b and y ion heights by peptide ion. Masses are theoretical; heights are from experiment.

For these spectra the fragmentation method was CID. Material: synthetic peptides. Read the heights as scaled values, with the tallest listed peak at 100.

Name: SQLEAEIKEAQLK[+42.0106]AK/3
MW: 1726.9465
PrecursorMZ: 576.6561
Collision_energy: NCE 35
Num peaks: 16
216.098 9 b2
329.182 3 b3
388.255 1 y3
458.225 1 b4
479.290 2 y8++
501.340 2 y4
535.832 4 y9++
550.285 3 b10++
600.353 2 y10++
614.314 1 b11++
629.398 2 y5
635.872 12 y11++
700.435 15 y6
756.935 100 y13++
771.388 1 b7
829.478 1 y7

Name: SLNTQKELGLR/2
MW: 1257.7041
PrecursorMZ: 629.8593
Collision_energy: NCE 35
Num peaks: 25
201.123 5 b2
288.203 2 y2
294.179 1 y5++
315.166 7 b3
345.224 18 y3
358.227 2 y6++
401.209 3 b7++
416.214 9 b4
422.256 3 y7++
458.309 54 y4
472.780 21 y8++
529.801 100 y9++
542.803 4 b10++
544.273 8 b5
586.343 24 y10++
587.351 56 y5
672.367 4 b6
715.446 60 y6
801.410 20 b7
843.505 46 y7
914.494 9 b8
944.552 33 y8
971.516 2 b9
1058.595 24 y9
1084.600 13 b10

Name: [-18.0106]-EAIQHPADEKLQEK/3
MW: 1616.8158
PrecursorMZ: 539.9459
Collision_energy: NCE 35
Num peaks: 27
259.153 2 y4++
276.155 5 y2
296.160 9 b3
323.200 6 y5++
387.721 100 y6++
404.214 6 y3
424.219 4 b4
445.235 7 y7++
480.753 7 y8++
517.298 30 y4
529.280 58 y9++
561.278 27 b5
597.809 80 y10++
607.812 2 b11++
645.393 7 y5
658.331 2 b6
661.839 9 y11++
671.841 1 b12++
718.381 4 y12++
729.368 4 b7
736.362 8 b13++
774.436 5 y6
844.395 84 b8
889.463 4 y7
960.500 5 y8
973.437 7 b9
1057.552 6 y9

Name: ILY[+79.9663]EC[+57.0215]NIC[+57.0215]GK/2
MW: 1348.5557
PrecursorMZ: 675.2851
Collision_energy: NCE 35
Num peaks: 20
204.134 4 y2
227.175 10 b2
364.165 20 y3
376.165 6 y6++
440.686 2 y7++
470.205 22 b3
477.249 5 y4
562.201 8 y8++
591.292 14 y5
599.248 15 b4
618.743 38 y9++
751.323 21 y6
759.278 7 b5
873.321 10 b6
880.365 32 y7
986.405 15 b7
1123.395 100 y8
1146.436 8 b8
1203.457 4 b9
1236.479 3 y9

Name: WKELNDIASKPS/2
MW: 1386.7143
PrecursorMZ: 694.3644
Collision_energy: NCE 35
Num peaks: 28
203.103 8 y2
301.679 2 y6++
315.182 9 b2
331.198 4 y3
393.693 1 b6++
418.230 5 y4
444.224 7 b3
450.235 2 b7++
472.756 2 y9++
485.753 4 b8++
489.267 8 y5
529.269 8 b9++
537.277 3 y10++
557.308 7 b4
593.317 13 b10++
601.325 14 y11++
602.351 17 y6
641.843 100 b11++
671.351 11 b5
717.378 3 y7
786.378 11 b6
831.421 6 y8
899.462 8 b7
944.505 11 y9
970.499 13 b8
1057.531 14 b9
1073.547 24 y10
1185.626 37 b10

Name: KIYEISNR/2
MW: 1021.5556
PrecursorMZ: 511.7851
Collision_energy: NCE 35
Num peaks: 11
175.119 1 y1
242.186 7 b2
289.162 2 y2
376.194 13 y3
405.250 3 b3
489.278 23 y4
534.292 3 b4
618.321 19 y5
647.376 5 b5
781.384 100 y6
894.468 41 y7